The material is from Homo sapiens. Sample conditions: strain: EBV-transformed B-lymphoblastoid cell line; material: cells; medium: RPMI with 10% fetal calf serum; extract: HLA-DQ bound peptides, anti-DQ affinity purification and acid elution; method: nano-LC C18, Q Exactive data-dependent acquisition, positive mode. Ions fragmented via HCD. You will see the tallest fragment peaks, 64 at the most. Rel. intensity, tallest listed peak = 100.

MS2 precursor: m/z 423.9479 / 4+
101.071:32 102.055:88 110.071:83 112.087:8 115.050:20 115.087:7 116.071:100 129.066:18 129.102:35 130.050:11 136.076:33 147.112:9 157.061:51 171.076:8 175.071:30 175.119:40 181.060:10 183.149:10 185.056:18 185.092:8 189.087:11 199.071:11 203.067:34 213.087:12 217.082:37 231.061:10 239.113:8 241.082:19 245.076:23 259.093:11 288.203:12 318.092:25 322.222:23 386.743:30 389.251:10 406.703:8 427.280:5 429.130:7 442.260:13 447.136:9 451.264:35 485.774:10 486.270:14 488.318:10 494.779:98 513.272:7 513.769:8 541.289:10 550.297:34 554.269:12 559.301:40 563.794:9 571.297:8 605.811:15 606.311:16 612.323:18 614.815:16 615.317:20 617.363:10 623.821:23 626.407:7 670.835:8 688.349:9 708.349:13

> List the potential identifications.
SDDEEESEEAKRLR
Estimated confidence: firm, 99%
Other candidates: nothing close

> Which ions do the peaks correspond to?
{"102.055": "imm E", "112.087": "imm R-NH3", "175.071": "a2", "175.119": "y1", "185.056": "b2-H2O", "203.067": "b2", "288.203": "y2", "318.092": "b3", "322.222": "y5²⁺", "386.743": "y6²⁺", "427.280": "y3-NH3", "442.260": "y7-H2O²⁺", "447.136": "b4", "451.264": "y7²⁺", "485.774": "y8-H2O²⁺", "486.270": "y8-NH3²⁺", "494.779": "y8²⁺", "550.297": "y9-H2O²⁺", "559.301": "y9²⁺", "614.815": "y10-H2O²⁺", "615.317": "y10-H2O²⁺ iso1", "623.821": "y10²⁺", "626.407": "y5-NH3", "688.349": "y11²⁺"}

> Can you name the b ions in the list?
b2, b3 and b4.

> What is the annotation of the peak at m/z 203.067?
m/z 203.067 is labelled b2, which refers to the first 2 residues (SD), charge 1+.

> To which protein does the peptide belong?
Elongation factor 1-beta (EEF1B2, P24534), residues 106 to 119.